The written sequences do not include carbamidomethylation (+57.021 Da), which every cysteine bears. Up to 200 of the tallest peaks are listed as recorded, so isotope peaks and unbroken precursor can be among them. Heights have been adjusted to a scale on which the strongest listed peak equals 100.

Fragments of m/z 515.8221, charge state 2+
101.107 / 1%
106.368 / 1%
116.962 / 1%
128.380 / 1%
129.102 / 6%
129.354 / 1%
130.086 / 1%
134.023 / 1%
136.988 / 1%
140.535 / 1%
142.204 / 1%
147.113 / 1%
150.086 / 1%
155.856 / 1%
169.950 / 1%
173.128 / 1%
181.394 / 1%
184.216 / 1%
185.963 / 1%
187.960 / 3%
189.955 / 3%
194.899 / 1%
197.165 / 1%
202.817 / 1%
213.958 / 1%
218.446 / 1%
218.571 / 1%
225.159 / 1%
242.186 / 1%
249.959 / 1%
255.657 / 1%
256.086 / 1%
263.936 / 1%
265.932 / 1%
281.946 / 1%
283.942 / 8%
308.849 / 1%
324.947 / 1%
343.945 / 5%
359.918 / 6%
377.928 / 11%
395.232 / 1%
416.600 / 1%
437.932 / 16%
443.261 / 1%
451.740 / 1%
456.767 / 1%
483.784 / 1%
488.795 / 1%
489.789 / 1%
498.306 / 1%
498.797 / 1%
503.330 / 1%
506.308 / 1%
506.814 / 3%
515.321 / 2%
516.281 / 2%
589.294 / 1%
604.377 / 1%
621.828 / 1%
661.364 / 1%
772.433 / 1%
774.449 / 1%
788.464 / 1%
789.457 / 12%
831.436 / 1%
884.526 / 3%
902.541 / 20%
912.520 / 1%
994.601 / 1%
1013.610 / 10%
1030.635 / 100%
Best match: KLGQTISRK 99%
Formula: C44H83N15O13 | Theoretical neutral mass: 1029.6295 Da | Error: +0.2 ppm | Bonds covered: 5 of 8 | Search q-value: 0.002 | Protein: [F-actin]-monooxygenase MICAL3 (MICAL3, Q7RTP6) | Organism: Homo sapiens | Neutral mass: 1029.630 Da | Residues whose order the peaks leave open: G3-Q4, I6-R8
Ions assigned: 101.107: a1 | 129.102: y1-H2O | 130.086: y1-NH3 | 147.113: y1 | 225.159: b2-NH3 | 242.186: b2 | 255.657: b5-H2O^2+ | 395.232: y7^2+ | 443.261: y8-NH3^2+ | 503.330: y4 | 506.814: prec-H2O^2+ | 604.377: y5 | 772.433: y7-NH3 | 789.457: y7 | 884.526: b8 | 902.541: y8 | 1030.635: prec

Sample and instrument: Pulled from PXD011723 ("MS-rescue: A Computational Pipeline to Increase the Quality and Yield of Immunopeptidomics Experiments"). The sample material stems from Homo sapiens. Sample conditions: strain: Jurkat; material: cells; health: T-cell acute lymphoblastic leukemia; treatment: lysis with sodium deoxycholate; dose: 0.25% (w/v); extract: HLA class I immunoprecipitation (W6/32); fraction: pooled even fractions. These are peptides measured without any protease digest. Spectra from Orbitrap Fusion Lumos.